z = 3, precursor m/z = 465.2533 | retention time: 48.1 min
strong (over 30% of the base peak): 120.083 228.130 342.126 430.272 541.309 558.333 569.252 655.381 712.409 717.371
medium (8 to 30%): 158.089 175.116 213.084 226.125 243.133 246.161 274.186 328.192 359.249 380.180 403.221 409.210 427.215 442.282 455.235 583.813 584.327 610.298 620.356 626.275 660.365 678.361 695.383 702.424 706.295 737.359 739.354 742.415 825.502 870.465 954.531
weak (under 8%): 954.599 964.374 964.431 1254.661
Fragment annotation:
158.089 y1-NH3
175.116 y1
213.084 int. PD
228.130 b2
243.133 int. EL
328.192 y6^2+
342.126 int. PDE
430.272 y4
541.309 y5-NH3
558.333 y5
569.252 b5
583.813 y11^2+
655.381 y6
695.383 y7-NH3
712.409 y7
739.354 b7
825.502 y8
954.531 y9
Peptide: LNPDELGPQALAR (confidence 50%) or LNPDEIGPQALAR (confidence 50%)
Leucine and isoleucine cannot be told apart here.
Observed mass: 1392.738 Da

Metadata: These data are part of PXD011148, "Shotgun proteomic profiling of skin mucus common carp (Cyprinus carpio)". The sample comes from Cyprinus carpio. Sample details: material: skin mucus; treatment: non-exposed control; group: non-exposed control. Enzyme used for proteolysis: trypsin. Instrument | TripleTOF 5600.